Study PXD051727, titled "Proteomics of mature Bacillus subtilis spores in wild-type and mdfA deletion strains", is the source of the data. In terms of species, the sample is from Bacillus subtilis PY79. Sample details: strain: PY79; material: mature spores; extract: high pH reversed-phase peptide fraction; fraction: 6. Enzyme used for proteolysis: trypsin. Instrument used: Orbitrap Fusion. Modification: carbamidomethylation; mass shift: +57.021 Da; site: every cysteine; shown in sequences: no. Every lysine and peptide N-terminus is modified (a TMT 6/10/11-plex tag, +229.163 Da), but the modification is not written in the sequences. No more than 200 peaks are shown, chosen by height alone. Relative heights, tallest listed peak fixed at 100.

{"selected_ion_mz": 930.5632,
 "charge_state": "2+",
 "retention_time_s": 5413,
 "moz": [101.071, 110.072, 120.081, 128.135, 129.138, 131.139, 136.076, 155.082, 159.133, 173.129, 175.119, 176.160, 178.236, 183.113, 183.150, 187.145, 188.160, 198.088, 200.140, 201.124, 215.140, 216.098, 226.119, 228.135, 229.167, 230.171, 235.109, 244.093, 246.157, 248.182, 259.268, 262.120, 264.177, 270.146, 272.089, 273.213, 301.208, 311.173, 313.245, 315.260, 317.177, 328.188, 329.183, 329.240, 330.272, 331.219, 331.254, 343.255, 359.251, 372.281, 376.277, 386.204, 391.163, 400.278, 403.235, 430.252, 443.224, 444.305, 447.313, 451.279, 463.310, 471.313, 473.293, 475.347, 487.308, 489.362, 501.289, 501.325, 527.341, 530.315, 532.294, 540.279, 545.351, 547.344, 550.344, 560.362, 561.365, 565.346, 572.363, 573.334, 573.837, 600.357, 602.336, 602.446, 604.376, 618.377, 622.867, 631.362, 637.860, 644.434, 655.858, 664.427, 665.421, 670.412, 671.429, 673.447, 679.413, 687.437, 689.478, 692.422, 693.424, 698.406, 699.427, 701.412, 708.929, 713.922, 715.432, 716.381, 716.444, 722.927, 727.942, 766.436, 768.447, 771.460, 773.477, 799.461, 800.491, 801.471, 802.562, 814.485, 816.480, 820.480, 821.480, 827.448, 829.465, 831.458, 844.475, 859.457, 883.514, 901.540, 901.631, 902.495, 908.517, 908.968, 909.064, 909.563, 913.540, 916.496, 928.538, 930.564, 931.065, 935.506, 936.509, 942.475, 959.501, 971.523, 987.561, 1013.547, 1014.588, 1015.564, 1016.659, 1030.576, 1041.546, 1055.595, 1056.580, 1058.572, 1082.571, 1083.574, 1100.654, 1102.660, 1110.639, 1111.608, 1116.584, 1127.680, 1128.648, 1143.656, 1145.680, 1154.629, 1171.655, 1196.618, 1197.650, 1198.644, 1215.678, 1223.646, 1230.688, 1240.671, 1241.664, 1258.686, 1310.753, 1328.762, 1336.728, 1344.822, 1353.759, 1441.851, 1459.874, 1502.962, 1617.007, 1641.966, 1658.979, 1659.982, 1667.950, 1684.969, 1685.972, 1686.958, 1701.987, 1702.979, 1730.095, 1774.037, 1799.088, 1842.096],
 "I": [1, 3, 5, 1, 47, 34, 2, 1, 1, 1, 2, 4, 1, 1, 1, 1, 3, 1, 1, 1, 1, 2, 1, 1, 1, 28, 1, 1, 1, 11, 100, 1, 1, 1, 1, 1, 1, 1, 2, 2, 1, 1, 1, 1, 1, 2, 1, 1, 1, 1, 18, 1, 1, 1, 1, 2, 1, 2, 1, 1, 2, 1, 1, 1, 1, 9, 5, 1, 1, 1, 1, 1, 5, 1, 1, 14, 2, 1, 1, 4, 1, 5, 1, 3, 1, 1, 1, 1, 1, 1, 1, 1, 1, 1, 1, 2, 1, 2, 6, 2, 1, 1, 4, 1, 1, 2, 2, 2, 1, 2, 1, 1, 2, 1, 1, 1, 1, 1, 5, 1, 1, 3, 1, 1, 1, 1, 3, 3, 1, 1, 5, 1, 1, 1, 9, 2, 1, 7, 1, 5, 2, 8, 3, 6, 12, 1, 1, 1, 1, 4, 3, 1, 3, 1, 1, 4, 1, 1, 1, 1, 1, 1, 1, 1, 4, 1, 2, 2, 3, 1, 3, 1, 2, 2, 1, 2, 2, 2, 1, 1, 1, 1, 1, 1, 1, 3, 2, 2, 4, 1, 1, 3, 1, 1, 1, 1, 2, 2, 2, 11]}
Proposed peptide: SPDM(+15.99)IIGVLSILK [98%]
Elemental formula: C79[13C]8H152N16[15N]2O23S; Theoretical neutral mass: 1859.1208 Da; Share of listed intensity explained: 34%; Backbone bonds with an ion: 7 of 12; Protein match: Plipastatin synthase subunit B (ppsB, P39846); Species: Bacillus subtilis; Precursor neutral mass: 1859.112 Da
Fragment assignments: reporter ion (128.135) | reporter ion (129.138) | reporter ion (131.139) | tag ion (230.171) | y(1)-NH3 (359.251) | y(1) (376.277) | y(7)-NH3^2+ (471.313) | y(2) (489.362) | a(3) (501.289) | y(3) (602.446) | y(4) (689.478) | y(11)-NH3^2+ (715.432) | y(5) (802.562) | y(6) (901.631) | b(6) (902.495) | prec^2+ (930.564) | prec^2+ isotope (931.065) | b(7) (959.501) | a(8) (1030.576) | b(8) (1058.572) | b(9) (1171.655) | b(10) (1258.686) | b(11)-H2O (1353.759)